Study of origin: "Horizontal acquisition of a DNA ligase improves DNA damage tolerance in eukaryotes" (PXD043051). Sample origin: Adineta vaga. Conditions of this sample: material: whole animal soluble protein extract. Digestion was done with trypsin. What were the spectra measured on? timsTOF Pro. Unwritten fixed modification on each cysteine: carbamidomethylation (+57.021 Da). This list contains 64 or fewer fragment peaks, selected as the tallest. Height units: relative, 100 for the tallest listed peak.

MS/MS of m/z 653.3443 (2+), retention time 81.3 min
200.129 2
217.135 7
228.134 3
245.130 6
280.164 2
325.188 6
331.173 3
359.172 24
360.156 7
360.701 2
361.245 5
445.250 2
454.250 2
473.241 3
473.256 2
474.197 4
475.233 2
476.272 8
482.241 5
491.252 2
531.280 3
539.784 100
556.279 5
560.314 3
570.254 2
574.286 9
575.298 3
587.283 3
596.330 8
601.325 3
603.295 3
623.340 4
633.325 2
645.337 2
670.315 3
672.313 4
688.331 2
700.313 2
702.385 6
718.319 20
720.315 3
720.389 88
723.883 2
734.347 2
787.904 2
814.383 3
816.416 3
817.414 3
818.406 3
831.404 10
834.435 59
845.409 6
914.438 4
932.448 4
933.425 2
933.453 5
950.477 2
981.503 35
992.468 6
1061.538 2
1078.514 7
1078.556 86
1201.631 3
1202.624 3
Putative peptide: NLPFNPFDLTK
Estimated probability: 0.99
Runners-up: none found
Mods: none
Precursor error: -1.9 ppm
Matched intensity: 80%
Cleavages seen: 8 of 10
Observed mass: 1304.674 Da
Residues the ladder does not order: L9-K11
What each peak is:
217.14  internal-PF-CO
228.13  b2
245.13  internal-PF
325.19  b3
359.17  internal-PFN
360.16  internal-PFD
360.70  y6++
361.25  y3
454.25  b4-H2O
473.24  internal-PFDL
474.20  internal-NPFD
476.27  y4
491.25  y8++
539.78  y9++
574.29  internal-PFDLT
596.33  y10++
603.30  internal-PFNPF
623.34  y5
702.39  y6-H2O
718.32  internal-PFNPFD
720.39  y6
816.42  y7-H2O
817.41  y7-NH3
834.44  y7
981.50  y8
1061.54  y9-NH3
1078.56  y9